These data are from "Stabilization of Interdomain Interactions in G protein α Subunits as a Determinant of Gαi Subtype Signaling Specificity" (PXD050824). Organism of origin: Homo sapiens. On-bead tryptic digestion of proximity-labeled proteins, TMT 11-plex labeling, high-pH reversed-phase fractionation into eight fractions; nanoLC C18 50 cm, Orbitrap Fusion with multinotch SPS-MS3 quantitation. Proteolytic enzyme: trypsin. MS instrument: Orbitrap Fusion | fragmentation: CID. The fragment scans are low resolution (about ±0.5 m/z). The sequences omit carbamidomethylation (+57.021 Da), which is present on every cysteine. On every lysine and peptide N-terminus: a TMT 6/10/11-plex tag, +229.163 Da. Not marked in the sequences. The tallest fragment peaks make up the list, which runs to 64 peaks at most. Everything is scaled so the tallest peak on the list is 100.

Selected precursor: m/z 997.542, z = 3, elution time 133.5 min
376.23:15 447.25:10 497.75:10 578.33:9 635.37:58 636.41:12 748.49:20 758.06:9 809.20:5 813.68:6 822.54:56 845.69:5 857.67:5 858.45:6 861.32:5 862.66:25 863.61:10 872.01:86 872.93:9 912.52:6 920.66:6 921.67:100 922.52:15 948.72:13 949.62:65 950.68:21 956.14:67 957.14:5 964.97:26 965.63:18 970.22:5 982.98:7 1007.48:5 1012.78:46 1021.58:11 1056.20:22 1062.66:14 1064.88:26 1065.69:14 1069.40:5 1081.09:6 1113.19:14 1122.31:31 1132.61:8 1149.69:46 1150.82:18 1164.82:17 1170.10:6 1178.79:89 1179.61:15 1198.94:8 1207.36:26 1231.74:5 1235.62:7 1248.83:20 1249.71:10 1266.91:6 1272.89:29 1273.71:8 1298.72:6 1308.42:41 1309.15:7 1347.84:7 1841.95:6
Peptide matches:
#1 YEKDQGSFTEVVSISNLGMAK | 99%
Formula: C124[13C]12H219N28[15N]3O41S; Theoretical neutral mass: 2989.6039 Da; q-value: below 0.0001; From protein: Cation-independent mannose-6-phosphate receptor (IGF2R, P11717); Protein positions: 834-854; Organism: Homo sapiens; Precursor neutral mass: 2989.604 Da
Peak identities: 921.67 = b12++, 1178.79 = b17++, 872.01 = b11++, 956.14 = b13-H2O++, 949.62 = y7, 635.37 = y4, 822.54 = b10++, 1012.78 = b14-H2O++, 1149.69 = y9, 1308.42 = b20++, 1122.31 = b16++, 1272.89 = b19++, 1207.36 = b18++, 964.97 = b13++, 1064.88 = b15++, 862.66 = y6, 1056.20 = b15-H2O++, 950.68 = y7 isotope, 1248.83 = y10, 748.49 = y5, 1150.82 = y9 isotope, 376.23 = y1, 1062.66 = y8, 1113.19 = b16-H2O++, 636.41 = y4 isotope, 1021.58 = b14++, 497.75 = b4++, 447.25 = y2, 863.61 = y6 isotope, 578.33 = y3, 758.06 = b9++, 1132.61 = y9-NH3, 1347.84 = y11, 1235.62 = y19++, 912.52 = b12-H2O++, 1841.95 = b12, 1266.91 = b7, 813.68 = b10-H2O++, 1231.74 = y10-NH3